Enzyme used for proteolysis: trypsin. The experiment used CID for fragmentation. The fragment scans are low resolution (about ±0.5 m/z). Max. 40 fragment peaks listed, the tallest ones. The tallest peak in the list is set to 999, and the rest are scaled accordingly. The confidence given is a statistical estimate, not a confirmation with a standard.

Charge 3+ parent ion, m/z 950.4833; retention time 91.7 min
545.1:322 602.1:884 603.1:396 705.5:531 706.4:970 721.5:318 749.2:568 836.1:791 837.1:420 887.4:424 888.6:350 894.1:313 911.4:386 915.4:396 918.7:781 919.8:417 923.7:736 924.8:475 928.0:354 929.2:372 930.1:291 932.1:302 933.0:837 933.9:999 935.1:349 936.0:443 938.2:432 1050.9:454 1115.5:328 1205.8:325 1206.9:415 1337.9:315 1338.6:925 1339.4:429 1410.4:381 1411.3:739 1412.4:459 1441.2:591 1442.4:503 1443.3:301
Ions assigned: y4 = 545.1 | y5 = 602.1 | y6 = 749.2 | y7 = 836.1 | y21(2+) = 1205.8 | b14(2+) = 721.5 | b17(2+) = 887.4 | b20(2+) = 1050.9 | b25(2+) = 1338.6 | y5 iso1 = 603.1 | y7 iso1 = 837.1
Peptide: GNPGISALYDQLLVSEDLQSFGEQLR
Confidence: 0.60
Precursor neutral mass: 2848.428 Da